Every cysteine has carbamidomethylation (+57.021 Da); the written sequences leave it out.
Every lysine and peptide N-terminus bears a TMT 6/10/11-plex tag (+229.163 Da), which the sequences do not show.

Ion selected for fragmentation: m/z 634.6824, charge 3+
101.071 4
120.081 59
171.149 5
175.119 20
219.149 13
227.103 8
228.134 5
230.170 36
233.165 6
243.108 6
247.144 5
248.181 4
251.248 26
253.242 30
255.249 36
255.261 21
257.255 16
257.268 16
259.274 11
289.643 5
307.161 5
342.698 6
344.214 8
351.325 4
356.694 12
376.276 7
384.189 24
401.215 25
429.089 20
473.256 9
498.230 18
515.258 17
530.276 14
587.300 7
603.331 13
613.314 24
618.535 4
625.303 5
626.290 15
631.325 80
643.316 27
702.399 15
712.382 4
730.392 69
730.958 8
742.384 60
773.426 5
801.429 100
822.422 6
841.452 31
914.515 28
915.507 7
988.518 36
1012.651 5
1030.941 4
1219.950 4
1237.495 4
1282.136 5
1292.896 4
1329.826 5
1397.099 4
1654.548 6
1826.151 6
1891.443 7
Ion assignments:
  101.071 immonium Q
  120.081 immonium F
  175.119 y1
  219.149 int(FV-CO)
  227.103 int(PE)
  228.134 int(VQ)
  230.170 cleaved tag
  243.108 int(QN)
  247.144 int(FV)
  344.214 b1
  384.189 y3-NH3
  401.215 y3
  473.256 b2
  498.230 y4-NH3
  515.258 y4
  530.276 b3
  603.331 a4
  613.314 b4-H2O
  625.303 y5-H2O
  626.290 y5-NH3
  631.325 b4
  643.316 y5
  702.399 a5
  712.382 b5-H2O
  730.392 b5
  742.384 y6
  801.429 b6
  841.452 y7
  914.515 b7
  988.518 y8
Proposed peptide: NEGTVALFVVQNPER 0.99
Modifications: only the fixed ones
Formula: C81[13C]4H137N22[15N]O26
Precursor mass error: +2.3 ppm
Share of listed intensity explained: 71%
Bonds covered: 13 of 14
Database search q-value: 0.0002
From protein: 3-hydroxyanthranilate 3,4-dioxygenase (HAAO, A0A3Q2D658)
Position in protein: 270-284
Taxon: Cyprinodon variegatus
Residues the ladder does not order: P13-E14

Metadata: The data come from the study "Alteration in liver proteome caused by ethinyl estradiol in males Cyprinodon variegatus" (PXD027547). The sample was sourced from Cyprinodon variegatus. The protease used was trypsin. These spectra were measured on LTQ Orbitrap Elite.